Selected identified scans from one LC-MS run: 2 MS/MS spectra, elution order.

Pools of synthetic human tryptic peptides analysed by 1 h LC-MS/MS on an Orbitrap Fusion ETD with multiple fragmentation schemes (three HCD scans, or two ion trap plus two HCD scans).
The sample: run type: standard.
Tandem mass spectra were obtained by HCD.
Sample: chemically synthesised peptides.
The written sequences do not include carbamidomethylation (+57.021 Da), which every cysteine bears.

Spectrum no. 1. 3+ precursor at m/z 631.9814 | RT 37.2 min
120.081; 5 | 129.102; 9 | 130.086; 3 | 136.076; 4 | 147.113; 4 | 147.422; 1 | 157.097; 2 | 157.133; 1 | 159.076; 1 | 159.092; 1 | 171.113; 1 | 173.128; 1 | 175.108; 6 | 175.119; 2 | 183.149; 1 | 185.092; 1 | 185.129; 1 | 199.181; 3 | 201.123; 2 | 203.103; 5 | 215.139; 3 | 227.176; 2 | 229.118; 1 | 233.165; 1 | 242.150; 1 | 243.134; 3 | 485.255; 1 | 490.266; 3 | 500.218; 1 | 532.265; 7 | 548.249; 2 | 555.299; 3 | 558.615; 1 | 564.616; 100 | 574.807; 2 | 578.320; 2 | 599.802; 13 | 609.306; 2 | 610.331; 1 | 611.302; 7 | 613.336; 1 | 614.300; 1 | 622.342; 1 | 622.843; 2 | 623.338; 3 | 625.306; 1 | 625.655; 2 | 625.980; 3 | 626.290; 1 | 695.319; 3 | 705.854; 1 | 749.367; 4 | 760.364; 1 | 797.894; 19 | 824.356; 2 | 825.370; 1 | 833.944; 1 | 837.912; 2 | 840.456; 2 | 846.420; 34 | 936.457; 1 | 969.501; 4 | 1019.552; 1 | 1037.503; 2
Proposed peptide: TTPPSWDYTRICIQR
Estimated confidence: 0.90
Modifications: only the fixed ones
Chemical formula: C83H128N24O25S
Intensity explained: 62%
What each peak is: 136.076 Y immonium, 159.092 W immonium, 175.108 a2, 175.119 y1, 185.092 b2-H2O, 203.103 b2, 532.265 y12(3+), 555.299 y8(2+), 564.616 y13(3+), 625.980 prec-H2O(3+), 705.854 y10(2+), 749.367 y11(2+), 797.894 y12(2+), 837.912 y13-NH3(2+), 846.420 y13(2+)

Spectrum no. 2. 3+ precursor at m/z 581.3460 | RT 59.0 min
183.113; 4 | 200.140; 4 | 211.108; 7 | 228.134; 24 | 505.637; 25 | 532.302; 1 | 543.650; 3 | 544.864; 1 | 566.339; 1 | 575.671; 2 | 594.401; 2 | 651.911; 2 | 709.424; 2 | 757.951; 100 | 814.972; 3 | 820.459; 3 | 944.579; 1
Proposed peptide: LNPDDVYIRVLLALK
Estimated confidence: 0.90
Modifications: none
Chemical formula: C81H136N20O22
Intensity explained: 94%
What each peak is: 200.140 a2, 211.108 b2-NH3, 228.134 b2, 505.637 y13(3+), 543.650 y14(3+), 544.864 y9(2+), 575.671 prec-NH3(3+), 594.401 y10(2+), 651.911 y11(2+), 709.424 y12(2+), 757.951 y13(2+), 814.972 y14(2+)